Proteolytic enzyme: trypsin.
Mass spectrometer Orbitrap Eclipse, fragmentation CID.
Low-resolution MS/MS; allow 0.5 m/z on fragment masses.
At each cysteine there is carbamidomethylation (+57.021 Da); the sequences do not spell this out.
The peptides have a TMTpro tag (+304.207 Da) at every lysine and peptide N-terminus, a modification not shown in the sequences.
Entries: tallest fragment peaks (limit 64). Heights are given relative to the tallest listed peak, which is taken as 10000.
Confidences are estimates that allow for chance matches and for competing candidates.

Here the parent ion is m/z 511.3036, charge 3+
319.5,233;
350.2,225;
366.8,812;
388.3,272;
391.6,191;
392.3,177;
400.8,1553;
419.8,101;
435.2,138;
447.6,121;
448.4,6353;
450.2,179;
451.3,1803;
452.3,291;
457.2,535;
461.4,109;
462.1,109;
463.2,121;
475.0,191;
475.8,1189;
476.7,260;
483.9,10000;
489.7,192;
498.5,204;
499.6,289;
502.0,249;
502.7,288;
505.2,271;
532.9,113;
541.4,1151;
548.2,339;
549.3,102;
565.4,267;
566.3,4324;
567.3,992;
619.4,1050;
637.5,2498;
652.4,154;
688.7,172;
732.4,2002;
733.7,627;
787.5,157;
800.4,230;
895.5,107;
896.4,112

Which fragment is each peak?
ion	m/z
y1 +K	451.3
y2 +D	566.3
y3 +A	637.5
y4 +Y	800.4
y4++	400.8
y5++ +L	457.2
b4	619.4
b5 +L	732.4
b5++	366.8
b6++ +Y	448.4
b7++ +A	483.9
b8++ +D	541.4
y2-H2O	548.2
y1 13C	452.3
y2-H2O 13C	549.3
y2 13C	567.3

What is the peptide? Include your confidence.
TGGVLYADK - 99%

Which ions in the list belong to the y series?
y1, y2, y3, y4 and y5.